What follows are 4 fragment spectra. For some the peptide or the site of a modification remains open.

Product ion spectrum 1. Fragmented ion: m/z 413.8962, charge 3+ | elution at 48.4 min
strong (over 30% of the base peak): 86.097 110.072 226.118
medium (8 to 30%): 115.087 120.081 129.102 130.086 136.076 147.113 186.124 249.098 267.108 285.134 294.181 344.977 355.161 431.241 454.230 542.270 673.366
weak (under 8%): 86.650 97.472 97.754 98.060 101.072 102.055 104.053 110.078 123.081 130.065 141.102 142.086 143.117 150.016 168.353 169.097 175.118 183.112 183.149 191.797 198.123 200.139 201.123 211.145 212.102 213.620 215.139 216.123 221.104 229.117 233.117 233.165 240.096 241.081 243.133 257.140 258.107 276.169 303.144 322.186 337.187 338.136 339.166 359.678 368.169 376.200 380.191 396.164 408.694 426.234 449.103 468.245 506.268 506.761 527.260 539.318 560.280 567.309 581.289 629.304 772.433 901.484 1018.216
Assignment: LPQEVLEHFK [0.80]; LPQEVIEHFK [0.15]
The sequence fits with Ile and with Leu.
Matched peaks for the first candidate: 86.097 [imm. L/I], 101.072 [imm. Q], 102.055 [imm. E], 110.072 [imm. H], 120.081 [imm. F], 129.102 [y1-H2O], 130.086 [y1-NH3], 147.113 [y1], 183.149 [a2], 198.123 [internal PQ-CO], 201.123 [internal EV-CO], 211.145 [b2], 215.139 [internal LE-CO], 216.123 [y3++], 226.118 [internal PQ], 229.117 [internal EV], 240.096 [internal QE-H2O], 243.133 [internal LE], 249.098 [internal EH-H2O], 257.140 [internal HF-CO], 258.107 [internal QE], 267.108 [internal EH], 276.169 [y2-H2O], 285.134 [internal HF], 294.181 [y2], 337.187 [y5++], 355.161 [internal PQE], 376.200 [y9+++], 380.191 [internal LEH], 431.241 [y3], 454.230 [internal PQEV], 468.245 [b4], 506.268 [y8-H2O++], 506.761 [y8-NH3++], 527.260 [internal LEHF], 539.318 [a5], 542.270 [y4-H2O], 560.280 [y4], 567.309 [b5], 673.366 [y5], 772.433 [y6], 901.484 [y7]

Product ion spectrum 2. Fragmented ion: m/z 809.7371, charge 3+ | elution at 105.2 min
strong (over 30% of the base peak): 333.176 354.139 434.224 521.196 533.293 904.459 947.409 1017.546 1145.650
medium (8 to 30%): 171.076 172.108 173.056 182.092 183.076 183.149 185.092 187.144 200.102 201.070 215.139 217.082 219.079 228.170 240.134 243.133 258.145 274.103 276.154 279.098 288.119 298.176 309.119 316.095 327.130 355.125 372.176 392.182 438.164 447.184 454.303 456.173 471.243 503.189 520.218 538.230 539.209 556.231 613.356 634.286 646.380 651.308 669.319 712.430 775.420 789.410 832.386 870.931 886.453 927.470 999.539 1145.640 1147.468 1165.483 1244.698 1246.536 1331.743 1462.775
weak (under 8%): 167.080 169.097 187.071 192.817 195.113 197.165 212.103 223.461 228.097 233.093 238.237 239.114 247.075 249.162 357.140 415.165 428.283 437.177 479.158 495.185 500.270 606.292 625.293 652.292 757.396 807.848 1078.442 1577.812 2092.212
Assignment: QAGDTTLYDMSVKIEEIVTGEK [0.99]
Modifications: none
Taxon: Priestia megaterium
Stretches of unproven order: Q1-A2, G3-T6, E21-K22
Matched peaks: 172.108 [a2], 173.056 [internal GD], 182.092 [b2-H2O], 183.076 [b2-NH3], 187.071 [internal GE], 187.144 [internal TL-CO], 200.102 [b2], 201.070 [internal MS-H2O], 215.139 [internal TL], 217.082 [internal DT], 219.079 [internal MS], 228.170 [internal VK], 239.114 [b3-H2O], 243.133 [internal IE], 247.075 [internal DM], 258.145 [y2-H2O], 274.103 [internal GDT], 276.154 [y2], 279.098 [internal YD], 288.119 [internal TGE], 333.176 [y3], 354.139 [b4-H2O], 355.125 [b4-NH3], 372.176 [internal IEE], 392.182 [internal LYD], 434.224 [y4], 456.173 [b5-NH3], 471.243 [internal EEIV], 500.270 [y9-H2O++], 533.293 [y5], 556.231 [b6-H2O], 646.380 [y6], 669.319 [b7-H2O], 775.420 [y7], 789.410 [y14++], 832.386 [b8-H2O], 870.931 [y15++], 886.453 [y8-H2O], 904.459 [y8], 927.470 [y16++], 947.409 [b9-H2O], 999.539 [y9-H2O], 1017.546 [y9], 1078.442 [b10-H2O], 1145.640 [y10], 1165.483 [b11-H2O], 1244.698 [y11], 1331.743 [y12], 1462.775 [y13], 1577.812 [y14]

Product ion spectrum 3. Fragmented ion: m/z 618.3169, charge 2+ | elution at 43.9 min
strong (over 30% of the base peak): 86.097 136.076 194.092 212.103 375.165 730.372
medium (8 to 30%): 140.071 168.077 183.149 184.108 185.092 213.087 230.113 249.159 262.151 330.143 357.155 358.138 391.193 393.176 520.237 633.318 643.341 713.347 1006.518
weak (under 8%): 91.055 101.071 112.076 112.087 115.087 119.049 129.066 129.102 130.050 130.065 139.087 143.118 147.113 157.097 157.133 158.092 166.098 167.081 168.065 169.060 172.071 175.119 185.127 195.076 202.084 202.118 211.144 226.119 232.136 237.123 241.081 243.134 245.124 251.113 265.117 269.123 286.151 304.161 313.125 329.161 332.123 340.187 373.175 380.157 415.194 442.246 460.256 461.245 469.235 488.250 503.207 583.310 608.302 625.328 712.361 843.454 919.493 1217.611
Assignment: QTYIPLEERS [0.99]
Modifications: none
Taxon: Priestia megaterium
Stretches of unproven order: Q1-T2, R9-S10
Matched peaks: 86.097 [imm. L/I], 101.071 [a1], 112.087 [imm. R-NH3], 136.076 [imm. Y], 183.149 [internal IP-CO], 202.118 [a2], 211.144 [internal IP], 212.103 [b2-H2O], 213.087 [b2-NH3], 230.113 [b2], 237.123 [internal TY-CO], 243.134 [internal LE], 245.124 [y2-NH3], 262.151 [y2], 265.117 [internal TY], 286.151 [internal ER], 340.187 [internal PLE], 375.165 [b3-H2O], 391.193 [y3], 393.176 [b3], 415.194 [internal EER], 488.250 [b4-H2O], 503.207 [y4-NH3], 520.237 [y4], 625.328 [internal PLEER], 633.318 [y5], 712.361 [y6-H2O], 713.347 [y6-NH3], 730.372 [y6], 843.454 [y7], 1006.518 [y8]

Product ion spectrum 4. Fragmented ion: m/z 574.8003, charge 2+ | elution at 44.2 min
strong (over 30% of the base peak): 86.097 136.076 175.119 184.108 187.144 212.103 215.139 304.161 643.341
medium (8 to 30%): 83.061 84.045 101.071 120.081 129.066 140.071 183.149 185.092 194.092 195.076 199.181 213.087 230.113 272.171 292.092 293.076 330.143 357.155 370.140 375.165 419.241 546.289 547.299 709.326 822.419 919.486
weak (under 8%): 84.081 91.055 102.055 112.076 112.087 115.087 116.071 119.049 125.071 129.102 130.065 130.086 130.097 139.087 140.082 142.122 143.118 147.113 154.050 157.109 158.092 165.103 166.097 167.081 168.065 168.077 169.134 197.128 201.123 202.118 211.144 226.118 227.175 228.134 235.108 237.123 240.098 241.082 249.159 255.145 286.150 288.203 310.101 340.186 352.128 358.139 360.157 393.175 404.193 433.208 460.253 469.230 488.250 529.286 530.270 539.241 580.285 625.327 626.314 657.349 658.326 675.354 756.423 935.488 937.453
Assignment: QTYIPLEER [0.99]
Modifications: none
Taxon: Priestia megaterium
Stretches of unproven order: Q1-T2
Matched peaks: 84.045 [imm. E-H2O], 86.097 [imm. L/I], 101.071 [a1], 102.055 [imm. E], 112.087 [imm. R-NH3], 136.076 [imm. Y], 157.109 [y1-H2O], 158.092 [y1-NH3], 175.119 [y1], 183.149 [internal IP-CO], 202.118 [a2], 211.144 [internal IP], 212.103 [b2-H2O], 213.087 [b2-NH3], 230.113 [b2], 286.150 [y2-H2O], 304.161 [y2], 340.186 [internal PLE], 375.165 [b3-H2O], 393.175 [b3], 433.208 [y3], 469.230 [internal PLEE], 488.250 [b4-H2O], 546.289 [y4], 625.327 [y5-H2O], 626.314 [y5-NH3], 643.341 [y5], 756.423 [y6], 919.486 [y7]
Apparently also in the isolation window: NPDFQQFPR, charge 2, m/z 574.78; its peaks: 272.171 [y2], 419.241 [y3], 547.299 [y4], 675.354 [y5], 822.419 [y6], 937.453 [y7]

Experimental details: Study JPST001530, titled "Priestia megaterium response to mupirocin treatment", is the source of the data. The biological material was derived from Priestia megaterium NBRC 15308 = ATCC 14581. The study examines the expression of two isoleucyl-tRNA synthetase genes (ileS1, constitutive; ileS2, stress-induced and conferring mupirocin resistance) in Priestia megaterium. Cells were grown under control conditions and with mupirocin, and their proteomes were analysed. Experimental condition: strain: NBRC 15308 (ATCC 14581). The enzyme used for digestion was trypsin. Mass spectrometer: Q Exactive.